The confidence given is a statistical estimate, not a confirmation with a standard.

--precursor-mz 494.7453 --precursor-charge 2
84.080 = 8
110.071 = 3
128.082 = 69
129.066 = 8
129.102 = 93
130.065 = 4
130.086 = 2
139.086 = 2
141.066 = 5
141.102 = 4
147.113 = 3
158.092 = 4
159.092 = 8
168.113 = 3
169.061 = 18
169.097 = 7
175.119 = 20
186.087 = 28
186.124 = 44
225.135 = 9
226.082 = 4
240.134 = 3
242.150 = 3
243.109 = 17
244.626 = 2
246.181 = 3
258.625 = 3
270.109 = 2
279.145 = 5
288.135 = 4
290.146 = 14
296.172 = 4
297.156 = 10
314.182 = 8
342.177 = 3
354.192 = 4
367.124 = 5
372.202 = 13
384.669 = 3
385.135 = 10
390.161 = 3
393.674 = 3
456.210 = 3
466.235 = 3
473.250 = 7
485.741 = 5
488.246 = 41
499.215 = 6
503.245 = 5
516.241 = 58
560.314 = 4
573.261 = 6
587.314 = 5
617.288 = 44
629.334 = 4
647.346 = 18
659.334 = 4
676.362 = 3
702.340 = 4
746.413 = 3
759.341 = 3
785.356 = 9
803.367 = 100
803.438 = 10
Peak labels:
y1: 175.119
y2: 290.146
y4: 516.241
y4^2: 258.625
y5: 617.288
y6: 803.367
y7^2: 466.235
b2: 186.124
b3: 372.202
b4: 473.250
y1-NH3: 158.092
y4-NH3: 499.215
y6-H2O: 785.356
y6-NH3^2: 393.674
b2-H2O: 168.113
b2-NH3: 169.097
b3-H2O: 354.192
p-H2O^2: 485.741
internal-WT: 288.135
Imm-K-NH3: 84.080
Imm-W: 159.092
Peptide: GKWTPEDR
Confidence: secure
Modified residues: none | Monoisotopic mass: 987.4774 Da | Precursor error: -1.4 ppm | Explained intensity: 45% | Cleavages seen: 6 of 7 | Neutral mass: 987.476 Da | Stretches of unproven order: P5-E6

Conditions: Organism(s): Prevotella intermedia ATCC 25611 = DSM 20706. Experimental condition: strain: ATCC 25611. Enzyme: trypsin. Measurements were performed with Orbitrap Fusion Lumos as the instrument.